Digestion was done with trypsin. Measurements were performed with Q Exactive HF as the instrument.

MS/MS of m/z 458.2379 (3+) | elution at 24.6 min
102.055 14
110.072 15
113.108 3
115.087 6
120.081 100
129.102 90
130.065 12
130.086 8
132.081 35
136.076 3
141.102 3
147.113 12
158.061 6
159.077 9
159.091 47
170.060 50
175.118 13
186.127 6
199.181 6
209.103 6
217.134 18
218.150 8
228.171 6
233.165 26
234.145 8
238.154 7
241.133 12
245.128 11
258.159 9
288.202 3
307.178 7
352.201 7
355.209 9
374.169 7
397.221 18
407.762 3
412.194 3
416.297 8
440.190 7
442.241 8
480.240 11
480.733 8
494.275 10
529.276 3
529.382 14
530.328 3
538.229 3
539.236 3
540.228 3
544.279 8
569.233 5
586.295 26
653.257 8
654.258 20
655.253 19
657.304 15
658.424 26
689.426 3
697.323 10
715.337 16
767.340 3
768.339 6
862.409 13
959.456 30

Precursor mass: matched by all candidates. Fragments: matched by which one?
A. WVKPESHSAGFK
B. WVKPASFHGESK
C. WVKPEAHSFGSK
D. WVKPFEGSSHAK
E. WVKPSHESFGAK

D; WVKPFEGSSHAK. Matching the b and y ions to the spectrum gives 5 for A, 6 for B, 6 for C, 10 for D and 6 for E.

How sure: 0.99
Ion assignments: 102.055: imm(E) | 110.072: imm(H) | 120.081: imm(F) | 129.102: y1-H2O | 130.086: y1-NH3 | 147.113: y1 | 159.091: imm(W) | 209.103: internal-HA | 217.134: internal-PF-CO | 218.150: y2 | 228.171: internal-VK | 245.128: internal-PF | 258.159: a2 | 355.209: y3 | 374.169: internal-PFE | 397.221: b3-NH3 | 442.241: y4 | 494.275: b4-NH3 | 529.276: y5 | 544.279: y10²⁺ | 586.295: y6 | 697.323: y7-H2O | 715.337: y7 | 862.409: y8 | 959.456: y9